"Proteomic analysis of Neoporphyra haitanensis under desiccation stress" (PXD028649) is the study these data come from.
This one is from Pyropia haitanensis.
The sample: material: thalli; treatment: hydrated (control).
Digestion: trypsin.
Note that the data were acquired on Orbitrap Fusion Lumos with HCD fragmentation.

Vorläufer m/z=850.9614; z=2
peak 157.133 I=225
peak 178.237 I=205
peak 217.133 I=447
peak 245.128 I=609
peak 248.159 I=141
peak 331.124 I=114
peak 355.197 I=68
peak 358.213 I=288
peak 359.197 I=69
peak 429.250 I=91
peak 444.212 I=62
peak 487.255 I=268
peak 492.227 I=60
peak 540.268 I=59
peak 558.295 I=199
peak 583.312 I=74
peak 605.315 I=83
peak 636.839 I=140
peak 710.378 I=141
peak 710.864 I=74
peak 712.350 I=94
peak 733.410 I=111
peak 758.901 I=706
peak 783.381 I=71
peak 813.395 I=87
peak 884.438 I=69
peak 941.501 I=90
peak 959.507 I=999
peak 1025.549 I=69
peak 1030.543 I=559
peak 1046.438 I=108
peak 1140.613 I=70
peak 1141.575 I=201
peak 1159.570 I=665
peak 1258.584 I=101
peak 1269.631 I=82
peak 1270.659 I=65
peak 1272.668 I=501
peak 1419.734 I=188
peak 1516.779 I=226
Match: AIPFLEAPEKLDETK
Certainty: 99%
Modifications: none | Share of listed intensity explained: 85% | Bonds covered: 10 of 14 | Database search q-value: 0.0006 | Protein match: Uncharacterized protein (I4F81_002723, A0ACC3BQ75) | Order not shown by the fragments: A1-I2, P8-E9, D12-E13, T14-K15
Annotation:
peak 157.133 I=225 "a2"
peak 178.237 I=205 "unknown"
peak 217.133 I=447 "int. PF-CO"
peak 245.128 I=609 "int. PF"
peak 248.159 I=141 "y2"
peak 331.124 I=114 "unknown"
peak 355.197 I=68 "int. PEK"
peak 358.213 I=288 "int. IPF"
peak 359.197 I=69 "y3-H2O"
peak 429.250 I=91 "b4"
peak 444.212 I=62 "unknown"
peak 487.255 I=268 "int. PFLE"
peak 492.227 I=60 "y4"
peak 540.268 I=59 "unknown"
peak 558.295 I=199 "int. PFLEA"
peak 583.312 I=74 "int. PEKLD"
peak 605.315 I=83 "y5"
peak 636.839 I=140 "y11^2"
peak 710.378 I=141 "y12^2"
peak 710.864 I=74 "unknown"
peak 712.350 I=94 "int. PEKLDE"
peak 733.410 I=111 "y6"
peak 758.901 I=706 "y13^2"
peak 783.381 I=71 "unknown"
peak 813.395 I=87 "unknown"
peak 884.438 I=69 "unknown"
peak 941.501 I=90 "y8-H2O"
peak 959.507 I=999 "y8"
peak 1025.549 I=69 "unknown"
peak 1030.543 I=559 "y9"
peak 1046.438 I=108 "unknown"
peak 1140.613 I=70 "unknown"
peak 1141.575 I=201 "y10-H2O"
peak 1159.570 I=665 "y10"
peak 1258.584 I=101 "unknown"
peak 1269.631 I=82 "unknown"
peak 1270.659 I=65 "unknown"
peak 1272.668 I=501 "y11"
peak 1419.734 I=188 "y12"
peak 1516.779 I=226 "y13"